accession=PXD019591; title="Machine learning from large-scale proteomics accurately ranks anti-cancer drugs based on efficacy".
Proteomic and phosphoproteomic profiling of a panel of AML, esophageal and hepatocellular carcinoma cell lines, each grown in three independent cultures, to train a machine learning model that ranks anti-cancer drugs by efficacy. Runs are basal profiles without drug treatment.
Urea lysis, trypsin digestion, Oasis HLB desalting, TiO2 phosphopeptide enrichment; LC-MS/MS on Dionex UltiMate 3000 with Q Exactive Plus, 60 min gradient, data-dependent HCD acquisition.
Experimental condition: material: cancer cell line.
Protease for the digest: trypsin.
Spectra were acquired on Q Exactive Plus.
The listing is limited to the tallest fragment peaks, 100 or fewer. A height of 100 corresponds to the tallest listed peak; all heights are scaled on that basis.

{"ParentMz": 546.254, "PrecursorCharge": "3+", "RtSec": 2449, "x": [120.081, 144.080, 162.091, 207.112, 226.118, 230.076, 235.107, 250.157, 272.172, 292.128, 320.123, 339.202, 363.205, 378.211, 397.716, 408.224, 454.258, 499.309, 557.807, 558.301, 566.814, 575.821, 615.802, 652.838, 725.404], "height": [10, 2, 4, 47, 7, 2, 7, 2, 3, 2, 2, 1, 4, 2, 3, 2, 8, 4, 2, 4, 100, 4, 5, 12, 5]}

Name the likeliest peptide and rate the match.
SFGDPQLS(ph)PEARPR (confidence 99%)

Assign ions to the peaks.
F immonium = 120.08, a2 = 207.11, internal PQ = 226.12, b2 = 235.11, y4++ = 250.16, y2 = 272.17, b3 = 292.13, internal FGD = 320.12, internal PQL = 339.20, y6++ = 363.21, y7-H3PO4++ = 397.72, y8-H3PO4++ = 454.26, y4 = 499.31, y10-H3PO4++ = 566.81, y10++ = 615.80, y12-H3PO4++ = 652.84, y6 = 725.40